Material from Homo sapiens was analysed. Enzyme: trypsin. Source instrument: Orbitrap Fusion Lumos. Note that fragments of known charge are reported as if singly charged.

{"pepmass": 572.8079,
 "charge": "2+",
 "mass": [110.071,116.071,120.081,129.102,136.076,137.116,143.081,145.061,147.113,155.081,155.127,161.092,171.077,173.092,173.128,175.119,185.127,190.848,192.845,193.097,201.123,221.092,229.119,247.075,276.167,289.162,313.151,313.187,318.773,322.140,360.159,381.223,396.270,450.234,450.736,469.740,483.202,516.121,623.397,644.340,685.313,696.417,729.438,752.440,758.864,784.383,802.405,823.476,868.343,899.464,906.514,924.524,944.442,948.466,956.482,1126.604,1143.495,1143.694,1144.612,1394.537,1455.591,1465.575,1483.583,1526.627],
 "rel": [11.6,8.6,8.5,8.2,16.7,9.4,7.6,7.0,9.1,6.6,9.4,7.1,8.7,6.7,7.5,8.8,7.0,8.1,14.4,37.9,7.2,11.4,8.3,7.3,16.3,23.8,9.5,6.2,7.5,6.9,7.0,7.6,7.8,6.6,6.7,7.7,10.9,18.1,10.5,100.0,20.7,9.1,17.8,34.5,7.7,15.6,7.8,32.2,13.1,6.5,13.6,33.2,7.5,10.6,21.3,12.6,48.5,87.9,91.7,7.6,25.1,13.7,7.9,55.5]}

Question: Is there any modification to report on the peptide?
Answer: Yes. Modification(s): a heavy SILAC label on K11.

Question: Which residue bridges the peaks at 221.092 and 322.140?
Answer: A residue mass of 101.048, that of threonine (T), matches the observed gap of 101.048.

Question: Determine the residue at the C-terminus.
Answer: That is lysine (K).

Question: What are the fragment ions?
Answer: 136.08 -> Y immonium; 137.12 -> y1-H2O; 155.13 -> y1; 193.10 -> a2; 221.09 -> b2; 322.14 -> b3; 396.27 -> y4; 623.40 -> y6; 752.44 -> y7; 823.48 -> y8; 906.51 -> y9-H2O; 924.52 -> y9; 1144.61 -> precursor

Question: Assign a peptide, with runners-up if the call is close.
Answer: GYTAEQVAAVK(+8.01)
Confidence: secure